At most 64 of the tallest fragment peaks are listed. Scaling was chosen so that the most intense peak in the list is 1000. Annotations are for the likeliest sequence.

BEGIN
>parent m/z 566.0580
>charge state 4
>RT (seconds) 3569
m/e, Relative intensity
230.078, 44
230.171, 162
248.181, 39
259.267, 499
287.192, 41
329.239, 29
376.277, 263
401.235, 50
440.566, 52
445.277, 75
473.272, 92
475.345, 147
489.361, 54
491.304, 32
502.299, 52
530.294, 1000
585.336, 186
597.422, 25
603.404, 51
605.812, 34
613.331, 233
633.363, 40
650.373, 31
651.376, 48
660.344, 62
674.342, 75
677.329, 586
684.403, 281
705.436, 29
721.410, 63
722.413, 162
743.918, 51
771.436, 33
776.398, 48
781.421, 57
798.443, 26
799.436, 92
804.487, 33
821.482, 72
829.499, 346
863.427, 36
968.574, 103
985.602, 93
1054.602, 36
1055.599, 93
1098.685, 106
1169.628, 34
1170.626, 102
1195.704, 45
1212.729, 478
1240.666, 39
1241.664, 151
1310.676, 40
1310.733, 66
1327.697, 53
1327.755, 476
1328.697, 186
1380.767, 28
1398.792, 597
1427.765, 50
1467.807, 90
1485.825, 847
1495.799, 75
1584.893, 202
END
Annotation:
y1: 376.28
y2: 489.36
y3: 603.40
y5: 829.50
y6: 985.60
y7: 1098.69
y8: 1212.73
y9: 1327.76
y10: 1398.79
y11: 1485.83
y12: 1584.89
b1: 287.19
b2: 473.27
b3: 530.29
b4: 677.33
b5: 776.40
b6: 863.43
y6-NH3: 968.57
y8-NH3: 1195.70
y9-NH3: 1310.73
y11-H2O: 1467.81
b4-CH4SO: 613.33
b6-CH4SO: 799.44
a2: 445.28
a3: 502.30
int. DN: 230.08
whole tag: 230.17
Proposed peptides:
* [+229.1629]-GWGM[+15.9949]VSADNIRPENLK[+229.1629]: 99%
PTMs: a TMT 6/10/11-plex tag on the N-terminus, oxidation on M4 and a TMT 6/10/11-plex tag on K16; Calculated monoisotopic mass: 2260.2040 Da; Mass error: -0.5 ppm; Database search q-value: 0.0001; Species: Bacillus subtilis; Precursor neutral mass: 2260.203 Da; Stretches of unproven order: P12-E13

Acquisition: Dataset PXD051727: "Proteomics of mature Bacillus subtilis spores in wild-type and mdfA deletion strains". The sample comes from Bacillus subtilis PY79. Proteolysis was carried out with trypsin. MS instrument: Orbitrap Fusion.